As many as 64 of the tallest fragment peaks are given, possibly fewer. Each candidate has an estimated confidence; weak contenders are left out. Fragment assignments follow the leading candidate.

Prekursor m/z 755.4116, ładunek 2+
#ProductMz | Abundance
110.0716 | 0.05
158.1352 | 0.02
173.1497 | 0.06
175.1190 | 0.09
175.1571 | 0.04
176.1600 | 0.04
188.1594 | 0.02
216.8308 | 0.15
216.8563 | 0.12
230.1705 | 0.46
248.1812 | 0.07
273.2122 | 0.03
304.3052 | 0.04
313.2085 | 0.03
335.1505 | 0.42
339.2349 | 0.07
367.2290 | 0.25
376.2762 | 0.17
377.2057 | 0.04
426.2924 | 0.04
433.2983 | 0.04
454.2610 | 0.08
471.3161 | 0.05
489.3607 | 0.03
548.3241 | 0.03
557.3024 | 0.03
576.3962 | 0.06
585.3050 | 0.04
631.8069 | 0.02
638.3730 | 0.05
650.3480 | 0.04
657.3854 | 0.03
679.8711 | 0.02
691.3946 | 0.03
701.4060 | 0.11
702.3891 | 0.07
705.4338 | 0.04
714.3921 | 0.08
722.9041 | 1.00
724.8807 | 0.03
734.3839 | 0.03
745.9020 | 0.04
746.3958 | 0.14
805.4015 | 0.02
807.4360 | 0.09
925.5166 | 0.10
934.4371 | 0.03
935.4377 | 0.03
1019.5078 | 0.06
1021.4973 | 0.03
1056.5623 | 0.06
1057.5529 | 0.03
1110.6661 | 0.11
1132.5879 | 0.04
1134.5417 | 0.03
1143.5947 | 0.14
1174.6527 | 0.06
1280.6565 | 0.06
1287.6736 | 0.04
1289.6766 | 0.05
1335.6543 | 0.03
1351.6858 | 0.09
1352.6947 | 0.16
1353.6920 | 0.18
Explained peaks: imm(H) at 110.0716, intact tag at 230.1705, a(1) at 339.2349, b(1) at 367.2290, y(1) at 376.2762, b(2) at 454.2610, y(2) at 489.3607, a(3) at 557.3024, y(3) at 576.3962, b(3) at 585.3050, y(4) at 705.4338, precursor-H2O²⁺ at 746.3958, b(5) at 805.4015, y(6) at 925.5166, b(6) at 934.4371, b(6) M+1 at 935.4377, y(7) at 1056.5623, b(8) at 1134.5417, y(8) at 1143.5947
Candidate: (+229.16)-HSMGYESLK(+229.16)
Assignment confidence: very high, 99%
Modifications: a TMT 6/10/11-plex tag on the N-terminus and a TMT 6/10/11-plex tag on K9
Elemental formula: C61[13C]8H110N14[15N]2O19S
Precursor error: +1.6 ppm
Matched intensity: 32%
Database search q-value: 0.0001
Protein: Neuroserpin (Serpini1, Q9JLD2)
Precursor neutral mass: 1508.809 Da
Order not fixed by the main ion series: G4-Y5

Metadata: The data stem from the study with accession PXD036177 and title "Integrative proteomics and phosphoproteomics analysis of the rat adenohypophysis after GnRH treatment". Sample origin: Rattus norvegicus. Sample details: material: adenohypophysis; multiplexed conditions: negative control and GnRH (gonadorelin) treated. Cleaved with trypsin. Spectra were acquired by HCD fragmentation; the instrument was Q Exactive HF.